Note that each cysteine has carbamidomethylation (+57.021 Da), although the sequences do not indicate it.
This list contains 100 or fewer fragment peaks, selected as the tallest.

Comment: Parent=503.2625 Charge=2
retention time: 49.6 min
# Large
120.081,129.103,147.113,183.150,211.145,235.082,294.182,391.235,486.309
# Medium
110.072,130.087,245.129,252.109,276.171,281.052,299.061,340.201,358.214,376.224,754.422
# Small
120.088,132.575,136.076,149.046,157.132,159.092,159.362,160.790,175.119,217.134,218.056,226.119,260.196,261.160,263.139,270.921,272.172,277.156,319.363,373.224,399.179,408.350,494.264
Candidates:
1. WWELPFK - more likely than not
Labelled peaks:
| m/z | ion |
|---|---|
| 120.081 | imm. F |
| 129.103 | y(1)-H2O |
| 130.087 | y(1)-NH3 |
| 147.113 | y(1) |
| 159.092 | imm. W |
| 276.171 | y(2)-H2O |
| 277.156 | y(2)-NH3 |
| 294.182 | y(2) |
| 358.214 | LPF internal |
| 373.224 | y(3)-H2O |
| 391.235 | y(3) |
| 486.309 | y(4)-H2O |
| 494.264 | prec-H2O(2+) |

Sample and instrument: Taxon: Homo sapiens. Fragmentation used: HCD.